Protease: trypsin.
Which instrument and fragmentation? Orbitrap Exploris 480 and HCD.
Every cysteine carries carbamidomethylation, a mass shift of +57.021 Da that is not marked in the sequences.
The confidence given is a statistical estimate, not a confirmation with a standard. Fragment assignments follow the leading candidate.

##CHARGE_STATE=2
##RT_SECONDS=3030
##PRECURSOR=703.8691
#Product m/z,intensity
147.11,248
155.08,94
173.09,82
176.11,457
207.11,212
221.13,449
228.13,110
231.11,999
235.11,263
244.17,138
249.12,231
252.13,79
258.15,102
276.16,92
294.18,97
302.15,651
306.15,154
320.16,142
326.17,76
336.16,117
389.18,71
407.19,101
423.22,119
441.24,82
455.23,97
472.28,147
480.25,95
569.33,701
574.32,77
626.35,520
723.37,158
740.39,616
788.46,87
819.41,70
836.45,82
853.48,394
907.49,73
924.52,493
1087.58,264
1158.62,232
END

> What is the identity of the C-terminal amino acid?
K = lysine.

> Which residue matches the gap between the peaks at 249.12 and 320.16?
The interval measures 71.04 and matches alanine (A), residue mass 71.04.

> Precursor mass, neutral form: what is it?
1405.724 Da, the result of (m/z minus 1.00728) times 2.

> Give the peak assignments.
{"y1": 147.11, "y2": 276.16, "y4": 472.28, "y5": 569.33, "y6": 626.35, "y7": 740.39, "y8": 853.48, "y9": 924.52, "y10": 1087.58, "y11": 1158.62, "b2": 249.12, "b3": 320.16, "y2-H2O": 258.15, "y7-NH3": 723.37, "y8-NH3": 836.45, "y9-NH3": 907.49, "b2-H2O": 231.11, "b3-H2O": 302.15, "a2": 221.13, "internal GP": 155.08, "internal TA": 173.09, "internal AY-CO": 207.11, "internal IN": 228.13, "internal AY": 235.11, "internal GPP": 252.13, "internal PPV": 294.18, "internal AYA": 306.15, "internal PVE": 326.17, "internal TAY": 336.16, "internal TAYA": 407.19, "internal PPVE": 423.22}

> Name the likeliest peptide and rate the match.
1. FTAYAINGPPVEK | 99%

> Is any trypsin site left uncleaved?
No, none.

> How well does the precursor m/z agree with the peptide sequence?
Using the theoretical m/z of 703.8694, one obtains an error of -0.4 ppm.

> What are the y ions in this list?
y1, y2, y4, y5, y6, y7, y8, y9, y10 and y11.